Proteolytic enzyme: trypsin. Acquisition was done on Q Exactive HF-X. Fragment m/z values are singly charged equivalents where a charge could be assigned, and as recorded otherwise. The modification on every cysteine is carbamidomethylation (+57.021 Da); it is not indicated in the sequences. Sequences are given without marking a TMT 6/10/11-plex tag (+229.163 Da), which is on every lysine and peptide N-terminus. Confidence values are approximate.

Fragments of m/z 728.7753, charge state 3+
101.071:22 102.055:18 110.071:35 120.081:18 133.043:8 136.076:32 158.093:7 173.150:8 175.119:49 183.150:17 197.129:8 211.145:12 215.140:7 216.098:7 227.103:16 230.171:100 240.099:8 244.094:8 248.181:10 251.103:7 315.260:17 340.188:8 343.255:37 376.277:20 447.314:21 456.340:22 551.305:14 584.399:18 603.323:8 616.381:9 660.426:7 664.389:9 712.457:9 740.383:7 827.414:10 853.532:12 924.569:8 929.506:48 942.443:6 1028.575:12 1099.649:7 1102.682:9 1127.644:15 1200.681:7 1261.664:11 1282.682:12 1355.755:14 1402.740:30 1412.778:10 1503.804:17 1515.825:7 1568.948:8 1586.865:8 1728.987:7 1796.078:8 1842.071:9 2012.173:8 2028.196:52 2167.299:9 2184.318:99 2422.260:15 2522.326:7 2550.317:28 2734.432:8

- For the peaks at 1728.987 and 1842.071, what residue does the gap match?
  A residue mass of 113.084, that of leucine or isoleucine (L/I), matches the observed gap of 113.084.

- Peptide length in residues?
  A total of 14 residues.

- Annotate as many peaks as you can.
  175.119: y1+
616.381: y5+
1102.682: y7+
1728.987: y12+
1842.071: y13+
343.255: b1+
456.340: b2+
584.399: b3+
712.457: b4+
1568.948: b9+
1796.078: b11+
158.093: y1-NH3+
664.389: y9-NH3++
315.260: a1+
2184.318: prec+
101.071: imm(Q)
102.055: imm(E)
230.171: tag ion

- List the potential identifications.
  LIQQQLEKELNTLR (0.99)

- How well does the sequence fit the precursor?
  The expected m/z is 728.7754, making the error -0.1 ppm.

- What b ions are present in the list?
  b1, b2, b3, b4, b9 and b11.